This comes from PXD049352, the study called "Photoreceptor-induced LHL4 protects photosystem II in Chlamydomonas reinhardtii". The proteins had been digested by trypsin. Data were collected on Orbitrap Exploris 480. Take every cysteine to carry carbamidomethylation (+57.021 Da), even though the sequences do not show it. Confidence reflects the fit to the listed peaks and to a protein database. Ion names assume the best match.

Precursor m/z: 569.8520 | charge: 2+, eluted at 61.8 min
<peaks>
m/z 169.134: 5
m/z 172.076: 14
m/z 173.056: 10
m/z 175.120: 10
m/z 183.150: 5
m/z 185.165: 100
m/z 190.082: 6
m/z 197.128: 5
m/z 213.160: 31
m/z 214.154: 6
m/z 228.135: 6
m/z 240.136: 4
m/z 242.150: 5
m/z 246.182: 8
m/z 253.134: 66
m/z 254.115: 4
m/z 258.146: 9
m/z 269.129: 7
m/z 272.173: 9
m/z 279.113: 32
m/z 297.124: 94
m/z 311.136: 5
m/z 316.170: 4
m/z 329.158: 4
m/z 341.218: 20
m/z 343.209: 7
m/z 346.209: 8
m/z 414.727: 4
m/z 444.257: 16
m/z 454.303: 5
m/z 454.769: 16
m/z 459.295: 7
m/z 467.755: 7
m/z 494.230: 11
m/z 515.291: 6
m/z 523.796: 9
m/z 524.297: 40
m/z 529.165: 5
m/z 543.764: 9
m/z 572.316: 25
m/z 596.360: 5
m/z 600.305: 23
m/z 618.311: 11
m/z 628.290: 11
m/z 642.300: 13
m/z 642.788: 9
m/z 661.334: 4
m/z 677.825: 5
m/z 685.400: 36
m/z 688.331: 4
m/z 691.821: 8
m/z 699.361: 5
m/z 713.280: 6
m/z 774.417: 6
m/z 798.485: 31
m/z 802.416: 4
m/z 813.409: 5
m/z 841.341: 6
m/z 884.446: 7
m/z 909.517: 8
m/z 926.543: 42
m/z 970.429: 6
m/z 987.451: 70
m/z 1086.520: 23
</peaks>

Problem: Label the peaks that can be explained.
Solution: y1 (175.120) | a2 (185.165) | b2 (213.160) | y2 (272.173) | b3 (341.218) | y3 (343.209) | y4 (444.257) | b4 (454.303) | y8-H2O(2+) (454.769) | y5 (572.316) | y6 (685.400) | y7 (798.485) | y8-NH3 (909.517) | y8 (926.543)

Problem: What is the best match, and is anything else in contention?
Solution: LVQLLQTAPR - 99%

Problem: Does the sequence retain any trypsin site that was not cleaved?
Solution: None present.

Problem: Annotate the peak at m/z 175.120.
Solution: Assignment for m/z 175.120: y1, i.e. the last residue (R), charge 1+.